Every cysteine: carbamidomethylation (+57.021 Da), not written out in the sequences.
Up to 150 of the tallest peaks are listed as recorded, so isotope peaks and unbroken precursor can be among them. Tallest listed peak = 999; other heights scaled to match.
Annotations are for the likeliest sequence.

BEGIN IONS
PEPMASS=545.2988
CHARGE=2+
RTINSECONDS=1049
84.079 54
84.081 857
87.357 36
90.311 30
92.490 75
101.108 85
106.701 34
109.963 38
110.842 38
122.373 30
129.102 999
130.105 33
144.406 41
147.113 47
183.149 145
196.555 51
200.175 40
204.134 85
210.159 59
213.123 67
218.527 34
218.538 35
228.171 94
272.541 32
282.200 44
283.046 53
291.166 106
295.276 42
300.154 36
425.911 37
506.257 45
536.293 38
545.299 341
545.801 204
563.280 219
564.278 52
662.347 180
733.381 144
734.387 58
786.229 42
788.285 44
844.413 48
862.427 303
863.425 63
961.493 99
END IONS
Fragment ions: 84.081 = immonium K-17, 101.108 = a1, 129.102 = y1-18, 130.105 = y1-18 iso1, 147.113 = y1, 200.175 = a2, 204.134 = y2, 210.159 = b2-18, 228.171 = b2, 291.166 = y3, 300.154 = internal-VEA, 506.257 = y5, 536.293 = prec-18^2, 545.299 = prec^2, 545.801 = prec^2 iso1, 563.280 = y6, 564.278 = y6 iso1, 662.347 = y7, 733.381 = y8, 734.387 = y8 iso1, 844.413 = y9-18, 862.427 = y9, 863.425 = y9 iso1, 961.493 = y10
Match: KVEAVGSQSGK
Posterior probability: 99%
Modifications: none; Calculated monoisotopic mass: 1088.5826 Da; Error: +0.4 ppm; Explained intensity: 81%; Bonds covered: 9 of 10; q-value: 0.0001

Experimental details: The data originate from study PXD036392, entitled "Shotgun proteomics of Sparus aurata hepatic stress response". Origin (species): Sparus aurata. Recorded for this sample: material: liver; trial: overcrowding; time: 54 days. The proteins had been digested by trypsin. The measurements were made on Q Exactive.